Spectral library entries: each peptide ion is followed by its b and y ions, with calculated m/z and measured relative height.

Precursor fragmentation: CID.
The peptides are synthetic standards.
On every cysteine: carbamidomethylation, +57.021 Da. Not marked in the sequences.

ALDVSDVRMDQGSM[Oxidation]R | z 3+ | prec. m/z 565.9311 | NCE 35
> 812.875	10 y14 2+
> 761.337	20 b14 2+
> 756.333	999 y13 2+
> 700.351	60 b7
> 698.819	300 y12 2+
> 649.285	619 y11 2+
> 615.793	20 b11 2+
> 605.769	140 y10 2+
> 601.283	20 b6
> 594.266	20 y5
> 551.763	10 b10 2+
> 548.255	210 y9 2+
> 498.721	40 y8 2+
> 486.256	30 b5
> 466.208	20 y4
> 428.730	10 b8 2+
> 399.224	70 b4
> 300.155	100 b3
> 185.128	60 b2

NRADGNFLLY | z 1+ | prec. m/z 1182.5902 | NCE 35
> 1068.547	40 y9
> 1001.516	430 b9
> 888.432	180 b8
> 775.348	80 b7
> 628.280	70 b6
> 555.318	30 y4
> 514.237	30 b5
> 457.215	999 b4
> 342.188	30 b3

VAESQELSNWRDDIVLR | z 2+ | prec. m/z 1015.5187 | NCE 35
> 1855.918	220 b16
> 1742.834	70 b15
> 1643.850	70 y13
> 1530.682	999 b13
> 1415.655	589 b12
> 1386.749	20 y11
> 1300.628	100 b11
> 1273.665	20 y10
> 1186.633	20 y9
> 1144.527	30 b10
> 1072.590	30 y8
> 965.984	30 y16 2+
> 958.448	30 b9
> 930.466	70 y15 2+
> 928.463	10 b16 2+
> 886.510	20 y7
> 871.921	10 b15 2+
> 865.945	909 y14 2+
> 822.387	60 b14 2+
> 765.845	40 b13 2+
> 758.399	50 y12 2+
> 757.373	50 b7
> 730.409	140 y6
> 693.878	330 y11 2+
> 644.289	30 b6
> 637.336	20 y10 2+
> 615.382	579 y5
> 593.820	20 y9 2+
> 536.799	20 y8 2+
> 515.246	20 b5
> 500.355	779 y4
> 387.187	60 b4
> 288.203	10 y2

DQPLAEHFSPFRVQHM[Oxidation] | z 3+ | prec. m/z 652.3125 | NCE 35
> 930.461	10 y7
> 895.442	60 b15 2+
> 856.422	999 y14 2+
> 826.913	10 b14 2+
> 807.896	30 y13 2+
> 751.354	80 y12 2+
> 715.835	20 y11 2+
> 635.299	10 b11 2+
> 582.785	20 y9 2+
> 509.250	10 y8 2+
> 244.093	50 b2

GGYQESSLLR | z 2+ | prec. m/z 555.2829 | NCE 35
> 935.447	190 b9
> 832.452	290 y7
> 822.363	180 b8
> 709.279	80 b7
> 704.394	929 y6
> 622.247	160 b6
> 575.351	999 y5
> 535.215	529 b5
> 526.772	60 y9 2+
> 498.261	519 y8 2+
> 488.319	370 y4
> 416.730	310 y7 2+
> 406.172	270 b4
> 401.287	200 y3
> 288.203	340 y2
> 278.114	200 b3
> 175.119	110 y1

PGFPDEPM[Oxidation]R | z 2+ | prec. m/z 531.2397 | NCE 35
> 964.419	80 y8
> 907.398	70 y7
> 887.360	10 b8
> 760.329	999 y6
> 663.277	50 y5
> 643.272	70 b6
> 548.250	280 y4
> 514.230	270 b5
> 454.203	280 y7 2+
> 419.207	140 y3
> 399.203	30 b4
> 380.668	80 y6 2+
> 302.150	360 b3
> 274.628	40 y4 2+
> 155.081	80 b2

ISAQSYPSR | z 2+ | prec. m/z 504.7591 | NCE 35
> 895.427	290 y8
> 834.399	10 b8
> 808.395	709 y7
> 747.367	10 b7
> 737.358	380 y6
> 650.314	280 b6
> 609.299	999 y5
> 522.267	490 y4
> 487.251	210 b5
> 448.217	70 y8 2+
> 404.701	340 y7 2+
> 400.219	290 b4
> 369.182	60 y6 2+
> 359.204	869 y3
> 272.160	30 b3
> 262.151	30 y2
> 201.123	220 b2
> 175.119	20 y1

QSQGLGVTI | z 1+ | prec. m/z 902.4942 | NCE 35
> 774.436	43 y8
> 771.400	599 b8
> 687.404	285 y7
> 670.352	999 b7
> 571.283	86 b6
> 559.345	271 y6
> 514.262	171 b5
> 502.324	43 y5
> 401.178	29 b4
> 344.156	43 b3

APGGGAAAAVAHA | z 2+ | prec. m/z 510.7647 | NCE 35
> 852.432	220 y11
> 795.411	110 y10
> 794.416	160 b11
> 738.389	70 y9
> 723.378	60 b10
> 681.368	50 y8
> 624.310	50 b9
> 610.331	170 y7
> 553.273	50 b8
> 539.294	120 y6
> 482.236	110 b7
> 475.246	999 y12 2+
> 468.257	90 y5
> 466.241	689 b12 2+
> 426.720	20 y11 2+
> 411.199	110 b6
> 397.219	70 y4
> 369.698	20 y9 2+
> 341.188	20 y8 2+
> 340.162	50 b5
> 298.151	60 y3
> 283.140	20 b4
> 227.114	60 y2
> 226.119	20 b3
> 169.097	50 b2

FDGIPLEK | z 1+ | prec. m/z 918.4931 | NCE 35
> 772.388	100 b7
> 771.425	10 y7
> 656.398	430 y6
> 643.345	30 b6
> 599.376	20 y5
> 530.261	20 b5
> 486.292	999 y4
> 389.239	30 y3
> 320.124	10 b3
> 276.155	20 y2

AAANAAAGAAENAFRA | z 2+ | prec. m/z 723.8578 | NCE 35
> 1201.560	100 b14
> 1119.554	40 y12
> 1054.491	100 b13
> 1048.517	190 y11
> 983.454	40 b12
> 977.480	300 y10
> 906.443	519 y9
> 869.411	90 b11
> 849.421	120 y8
> 778.384	250 y7
> 740.369	60 b10
> 707.347	200 y6
> 688.339	20 y15 2+
> 679.334	999 b15 2+
> 669.331	120 b9
> 652.821	150 y14 2+
> 617.302	20 y13 2+
> 598.294	50 b8
> 578.305	140 y5
> 541.273	80 b7
> 524.762	230 y11 2+
> 470.236	70 b6
> 464.262	60 y4
> 453.725	40 y9 2+
> 425.214	40 y8 2+
> 399.199	70 b5
> 393.224	120 y3
> 328.162	30 b4
> 246.156	60 y2

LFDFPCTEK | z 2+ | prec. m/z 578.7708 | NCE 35
> 1043.450	50 y8
> 1010.429	20 b8
> 896.382	999 y7
> 781.355	240 y6
> 780.339	20 b6
> 634.286	450 y5
> 537.234	20 y4
> 523.255	140 b4
> 522.229	70 y8 2+
> 377.203	60 y3
> 376.187	200 b3
> 261.160	220 b2

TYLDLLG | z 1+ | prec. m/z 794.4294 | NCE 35
> 719.397	999 b6
> 606.313	320 b5
> 530.318	50 y5
> 493.229	80 b4